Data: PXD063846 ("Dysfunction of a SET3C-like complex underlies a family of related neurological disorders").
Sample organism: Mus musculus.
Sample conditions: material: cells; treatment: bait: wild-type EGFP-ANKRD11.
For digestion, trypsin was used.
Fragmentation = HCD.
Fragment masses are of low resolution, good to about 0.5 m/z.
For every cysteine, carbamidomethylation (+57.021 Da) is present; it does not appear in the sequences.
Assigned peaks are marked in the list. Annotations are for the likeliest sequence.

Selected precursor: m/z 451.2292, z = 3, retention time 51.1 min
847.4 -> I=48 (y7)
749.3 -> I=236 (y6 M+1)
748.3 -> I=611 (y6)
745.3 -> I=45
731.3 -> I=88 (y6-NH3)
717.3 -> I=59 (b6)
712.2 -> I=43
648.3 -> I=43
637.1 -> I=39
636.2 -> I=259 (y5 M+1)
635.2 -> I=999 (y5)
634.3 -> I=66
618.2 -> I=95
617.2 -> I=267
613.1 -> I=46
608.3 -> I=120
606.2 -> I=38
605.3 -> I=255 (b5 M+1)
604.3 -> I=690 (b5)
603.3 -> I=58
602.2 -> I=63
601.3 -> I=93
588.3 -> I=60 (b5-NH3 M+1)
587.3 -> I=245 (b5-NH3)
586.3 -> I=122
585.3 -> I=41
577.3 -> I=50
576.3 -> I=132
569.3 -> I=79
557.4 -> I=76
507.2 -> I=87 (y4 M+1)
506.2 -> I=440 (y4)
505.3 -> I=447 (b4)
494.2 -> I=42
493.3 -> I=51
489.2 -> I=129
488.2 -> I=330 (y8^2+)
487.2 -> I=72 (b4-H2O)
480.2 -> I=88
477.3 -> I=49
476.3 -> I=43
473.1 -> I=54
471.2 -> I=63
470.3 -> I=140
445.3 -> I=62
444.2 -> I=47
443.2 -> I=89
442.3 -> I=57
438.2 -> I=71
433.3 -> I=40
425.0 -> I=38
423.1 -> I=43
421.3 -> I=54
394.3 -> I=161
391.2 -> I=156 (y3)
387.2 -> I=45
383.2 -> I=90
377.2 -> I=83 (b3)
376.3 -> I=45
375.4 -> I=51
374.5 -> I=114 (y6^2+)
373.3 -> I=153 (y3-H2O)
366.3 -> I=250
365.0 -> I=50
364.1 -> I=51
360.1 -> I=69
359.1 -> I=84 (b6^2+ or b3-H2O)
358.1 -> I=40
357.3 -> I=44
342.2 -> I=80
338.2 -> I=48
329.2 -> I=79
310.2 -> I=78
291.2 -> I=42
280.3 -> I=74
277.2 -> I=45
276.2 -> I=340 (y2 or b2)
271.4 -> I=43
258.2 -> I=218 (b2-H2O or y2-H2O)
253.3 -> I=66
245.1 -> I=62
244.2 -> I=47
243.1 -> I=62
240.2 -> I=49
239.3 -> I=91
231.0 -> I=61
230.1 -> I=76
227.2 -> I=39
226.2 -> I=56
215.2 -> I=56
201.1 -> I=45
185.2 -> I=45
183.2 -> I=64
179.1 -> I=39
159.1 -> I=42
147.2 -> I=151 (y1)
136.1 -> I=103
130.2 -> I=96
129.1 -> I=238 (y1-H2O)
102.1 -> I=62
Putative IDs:
- KFTQVLEDDEK, 0.99
Modified residues: none; Calculated mass: 1350.6667 Da; Error: -0.7 ppm; Explained intensity: 55%; Backbone bonds with an ion: 7 of 10; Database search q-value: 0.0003; From protein: Sister chromatid cohesion protein PDS5 homolog B (Pds5b, Q4VA53); Protein's organism: Mus musculus